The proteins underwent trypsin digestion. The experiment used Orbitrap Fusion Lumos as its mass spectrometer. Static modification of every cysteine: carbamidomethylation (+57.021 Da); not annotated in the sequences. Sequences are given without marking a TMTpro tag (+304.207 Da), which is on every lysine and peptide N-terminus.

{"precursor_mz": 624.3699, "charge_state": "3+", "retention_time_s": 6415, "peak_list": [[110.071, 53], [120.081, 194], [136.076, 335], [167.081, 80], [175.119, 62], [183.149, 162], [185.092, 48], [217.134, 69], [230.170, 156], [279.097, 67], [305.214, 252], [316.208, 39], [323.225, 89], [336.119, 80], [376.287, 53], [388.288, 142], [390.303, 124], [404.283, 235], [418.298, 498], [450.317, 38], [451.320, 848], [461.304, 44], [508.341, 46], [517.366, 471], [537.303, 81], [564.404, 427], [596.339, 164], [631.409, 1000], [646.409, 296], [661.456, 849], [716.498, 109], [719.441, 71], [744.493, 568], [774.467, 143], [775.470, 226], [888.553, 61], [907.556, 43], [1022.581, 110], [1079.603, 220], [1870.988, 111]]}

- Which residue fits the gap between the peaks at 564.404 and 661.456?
  The gap amounts to 97.052; the matching residue is proline (P) at residue mass 97.053.

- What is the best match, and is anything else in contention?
  #1 LVNIYDGMPLK, 0.99

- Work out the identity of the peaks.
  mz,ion
136.076,Imm-Y
279.097,int(YD)
305.214,intact tag
336.119,int(YDG)
390.303,a1
418.298,b1
451.320,y1
517.366,b2
564.404,y2
631.409,b3
661.456,y3
716.498,a4
744.493,b4
775.470,y4-NH3
907.556,b5
1022.581,b6
1079.603,b7

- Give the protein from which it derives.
  Exostosin-like 2 (Extl2, Q9ES89), residues 300 to 310.

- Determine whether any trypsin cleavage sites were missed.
  No.

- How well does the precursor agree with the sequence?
  The calculated m/z equals 624.3701; accordingly, the error equals -0.2 ppm.